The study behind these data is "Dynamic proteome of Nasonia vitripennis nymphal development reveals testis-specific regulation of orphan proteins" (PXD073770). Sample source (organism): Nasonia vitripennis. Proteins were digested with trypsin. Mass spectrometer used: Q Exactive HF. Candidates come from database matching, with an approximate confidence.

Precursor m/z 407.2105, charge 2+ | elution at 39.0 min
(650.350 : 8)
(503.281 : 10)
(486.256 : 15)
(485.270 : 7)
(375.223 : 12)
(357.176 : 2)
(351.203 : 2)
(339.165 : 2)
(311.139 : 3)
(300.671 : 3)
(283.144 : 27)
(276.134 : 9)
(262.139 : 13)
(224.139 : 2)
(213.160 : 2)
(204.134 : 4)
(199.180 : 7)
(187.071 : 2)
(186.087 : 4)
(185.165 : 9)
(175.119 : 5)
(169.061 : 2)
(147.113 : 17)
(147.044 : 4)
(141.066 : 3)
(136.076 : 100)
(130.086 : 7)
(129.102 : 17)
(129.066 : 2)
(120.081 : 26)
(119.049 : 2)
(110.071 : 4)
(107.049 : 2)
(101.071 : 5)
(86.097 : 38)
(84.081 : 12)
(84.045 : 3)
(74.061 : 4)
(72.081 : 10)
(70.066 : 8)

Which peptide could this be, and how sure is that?
#1 GAFYLDK (confidence 98%)

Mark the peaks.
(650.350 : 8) [unassigned]
(503.281 : 10) [unassigned]
(486.256 : 15) [unassigned]
(485.270 : 7) [unassigned]
(375.223 : 12) [y_3]
(357.176 : 2) [unassigned]
(351.203 : 2) [unassigned]
(339.165 : 2) [unassigned]
(311.139 : 3) [int(FY)]
(300.671 : 3) [unassigned]
(283.144 : 27) [int(FY-CO)]
(276.134 : 9) [b_3]
(262.139 : 13) [y_2]
(224.139 : 2) [unassigned]
(213.160 : 2) [unassigned]
(204.134 : 4) [unassigned]
(199.180 : 7) [unassigned]
(187.071 : 2) [unassigned]
(186.087 : 4) [unassigned]
(185.165 : 9) [unassigned]
(175.119 : 5) [unassigned]
(169.061 : 2) [unassigned]
(147.113 : 17) [y_1]
(147.044 : 4) [unassigned]
(141.066 : 3) [unassigned]
(136.076 : 100) [immonium Y]
(130.086 : 7) [y_1-NH3]
(129.102 : 17) [y_1-H2O]
(129.066 : 2) [b_2]
(120.081 : 26) [immonium F]
(119.049 : 2) [unassigned]
(110.071 : 4) [unassigned]
(107.049 : 2) [unassigned]
(101.071 : 5) [a_2]
(86.097 : 38) [immonium L/I]
(84.081 : 12) [immonium K-NH3]
(84.045 : 3) [unassigned]
(74.061 : 4) [unassigned]
(72.081 : 10) [unassigned]
(70.066 : 8) [unassigned]

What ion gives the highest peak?
What appears at m/z 136.076 is immonium Y, namely the immonium ion of tyrosine.

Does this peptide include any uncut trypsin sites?
Missed cleavages: none.